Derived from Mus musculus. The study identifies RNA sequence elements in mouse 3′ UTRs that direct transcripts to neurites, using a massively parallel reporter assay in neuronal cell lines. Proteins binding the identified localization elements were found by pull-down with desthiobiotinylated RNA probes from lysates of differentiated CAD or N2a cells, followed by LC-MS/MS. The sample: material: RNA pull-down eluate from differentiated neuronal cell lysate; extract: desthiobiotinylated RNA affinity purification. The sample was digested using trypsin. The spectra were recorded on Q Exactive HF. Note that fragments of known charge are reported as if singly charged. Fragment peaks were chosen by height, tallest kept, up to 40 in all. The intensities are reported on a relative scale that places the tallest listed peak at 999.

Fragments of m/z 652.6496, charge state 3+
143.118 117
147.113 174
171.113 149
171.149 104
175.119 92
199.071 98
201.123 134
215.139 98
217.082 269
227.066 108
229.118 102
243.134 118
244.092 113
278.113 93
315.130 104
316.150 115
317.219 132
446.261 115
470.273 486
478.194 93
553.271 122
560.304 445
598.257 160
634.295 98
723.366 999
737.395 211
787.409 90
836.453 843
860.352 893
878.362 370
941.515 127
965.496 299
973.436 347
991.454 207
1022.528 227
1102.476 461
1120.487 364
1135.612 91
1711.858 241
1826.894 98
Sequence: EDTNRFDLELYNEAVK
How sure: 0.99
Runners-up: n/a
Calculated mass: 1954.9272 Da; Precursor mass error: -0.1 ppm; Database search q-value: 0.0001; Observed mass: 1954.927 Da
Interpreted peaks:
723.37: y6
860.35: b7-H2O
836.45: y7
1102.48: b9-H2O
560.30: y5
878.36: b7
1120.49: b9
973.44: b8-H2O
965.50: y8
217.08: a2
1711.86: y14
991.45: b8
147.11: y1
598.26: b5-H2O
171.11: internal AV
201.12: internal DL-CO
317.22: y3
243.13: internal LE
143.12: internal AV-CO
446.26: y4
244.09: internal NE
227.07: b2-H2O
315.13: internal NEA
229.12: internal DL
215.14: internal LE-CO
1826.89: y15
278.11: internal YN
478.19: internal YNEA